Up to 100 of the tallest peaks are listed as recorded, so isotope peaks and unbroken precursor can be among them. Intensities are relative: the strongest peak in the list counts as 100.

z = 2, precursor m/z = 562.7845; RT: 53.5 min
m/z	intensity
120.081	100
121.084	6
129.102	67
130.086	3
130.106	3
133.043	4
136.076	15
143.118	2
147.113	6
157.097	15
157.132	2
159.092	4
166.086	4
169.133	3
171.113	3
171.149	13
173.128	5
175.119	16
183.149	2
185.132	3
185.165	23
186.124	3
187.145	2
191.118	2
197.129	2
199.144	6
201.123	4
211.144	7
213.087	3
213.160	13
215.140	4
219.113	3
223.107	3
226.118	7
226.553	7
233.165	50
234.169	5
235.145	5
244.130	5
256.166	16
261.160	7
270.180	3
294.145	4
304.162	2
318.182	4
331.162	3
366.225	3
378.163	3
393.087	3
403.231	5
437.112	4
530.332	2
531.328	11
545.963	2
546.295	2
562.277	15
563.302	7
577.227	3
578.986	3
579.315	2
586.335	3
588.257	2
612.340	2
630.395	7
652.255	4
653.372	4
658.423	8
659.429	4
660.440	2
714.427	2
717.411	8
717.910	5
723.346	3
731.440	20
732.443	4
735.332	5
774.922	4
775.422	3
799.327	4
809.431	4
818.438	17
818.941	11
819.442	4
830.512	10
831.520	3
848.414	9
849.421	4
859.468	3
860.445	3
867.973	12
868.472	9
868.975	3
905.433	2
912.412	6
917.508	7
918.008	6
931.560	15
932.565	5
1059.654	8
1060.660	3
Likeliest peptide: IVLFNEDM(+15.99)K (98%)
Formula: C50H81N11O16S
Monoisotopic mass: 1123.5583 Da
Mass error: -3.5 ppm
Cleavages seen: 5 of 8
Protein's organism: Fervidobacterium pennivorans
Measured neutral mass: 1123.554 Da
Order not fixed by the main ion series: I1-V2, N5-D7
Matched peaks: 147.11 -> y1, 294.15 -> y2, 652.26 -> y5, 799.33 -> y6, 912.41 -> y7, 213.16 -> b2, 129.10 -> y1-H2O, 130.09 -> y1-NH3, 588.26 -> y5-CH4SO, 735.33 -> y6-CH4SO, 848.41 -> y7-CH4SO, 185.17 -> a2, 120.08 -> F immonium, 121.08 -> F immonium isotope, 130.11 -> y1-H2O isotope, 849.42 -> y7-CH4SO isotope

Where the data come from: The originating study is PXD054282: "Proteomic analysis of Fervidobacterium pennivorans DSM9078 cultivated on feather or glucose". The sample is from Fervidobacterium pennivorans DSM 9078. Experimental condition: strain: DSM 9078; genome: CP003260. Digestion of the proteins employed trypsin. Note that the instrument was Orbitrap Exploris 480.